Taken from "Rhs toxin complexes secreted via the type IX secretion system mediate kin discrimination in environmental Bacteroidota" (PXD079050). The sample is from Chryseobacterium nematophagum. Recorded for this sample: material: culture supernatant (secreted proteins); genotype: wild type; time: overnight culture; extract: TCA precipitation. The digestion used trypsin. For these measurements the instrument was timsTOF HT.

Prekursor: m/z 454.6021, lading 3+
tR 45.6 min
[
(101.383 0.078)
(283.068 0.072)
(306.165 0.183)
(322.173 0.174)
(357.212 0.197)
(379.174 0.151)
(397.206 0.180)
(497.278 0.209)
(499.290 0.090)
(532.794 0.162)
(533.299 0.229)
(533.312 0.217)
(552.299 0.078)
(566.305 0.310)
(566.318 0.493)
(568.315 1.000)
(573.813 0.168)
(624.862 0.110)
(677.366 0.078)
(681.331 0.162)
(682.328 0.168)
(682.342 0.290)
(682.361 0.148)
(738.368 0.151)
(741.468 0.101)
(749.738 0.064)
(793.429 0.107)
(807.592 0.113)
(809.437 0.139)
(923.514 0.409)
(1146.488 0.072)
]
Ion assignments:
568.315: y10^2+
566.305: y4
497.278: y8^2+
357.212: internal LKD
532.794: y9^2+
681.331: y5
809.437: y6
624.862: y11^2+
Shortlist: {"LLAAALKDPFFR": "confident"}
Modified residues: none
Monoisotopic mass: 1360.7867 Da
Error: -1.6 ppm
Share of listed intensity explained: 38%
Bonds covered: 7 of 11
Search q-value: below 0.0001